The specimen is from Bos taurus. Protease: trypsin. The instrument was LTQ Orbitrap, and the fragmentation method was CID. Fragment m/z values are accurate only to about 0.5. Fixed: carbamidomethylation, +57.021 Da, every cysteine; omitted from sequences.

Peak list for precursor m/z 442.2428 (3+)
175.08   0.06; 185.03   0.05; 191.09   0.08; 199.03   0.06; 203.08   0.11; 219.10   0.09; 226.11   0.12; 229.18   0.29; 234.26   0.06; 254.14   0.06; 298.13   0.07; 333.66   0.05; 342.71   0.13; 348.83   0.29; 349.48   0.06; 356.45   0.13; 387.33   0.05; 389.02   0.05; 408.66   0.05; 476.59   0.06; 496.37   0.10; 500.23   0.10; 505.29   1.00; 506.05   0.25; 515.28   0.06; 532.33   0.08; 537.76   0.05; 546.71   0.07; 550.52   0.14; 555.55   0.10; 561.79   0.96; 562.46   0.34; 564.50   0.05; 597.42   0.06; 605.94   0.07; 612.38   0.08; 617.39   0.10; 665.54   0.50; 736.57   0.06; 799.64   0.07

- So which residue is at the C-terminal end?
  Lysine, K.

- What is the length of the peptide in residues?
  Residues: 12.

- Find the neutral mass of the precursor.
  Applying (m/z − 1.00728) × 3 yields 1323.707 Da.

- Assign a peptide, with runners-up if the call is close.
  - TTLPLDALHESK	very high

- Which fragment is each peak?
  175.08 [a2] | 185.03 [b2-H2O] | 203.08 [b2] | 229.18 [y6³⁺] | 234.26 [y2] | 342.71 [y6²⁺] | 356.45 [b7²⁺] | 496.37 [y9-H2O²⁺] | 500.23 [y4] | 505.29 [y9²⁺] | 561.79 [y10²⁺] | 612.38 [y11²⁺]

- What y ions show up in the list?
  y2, y4, y6, y9, y10 and y11.

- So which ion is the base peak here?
  At m/z 505.29 the ion is y9²⁺, which denotes the last 9 residues (PLDALHESK), charge 2+.

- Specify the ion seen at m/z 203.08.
  Ion b2 is the peak at m/z 203.08: the first 2 residues (TT), charge 1+.

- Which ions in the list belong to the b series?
  b2 and b7.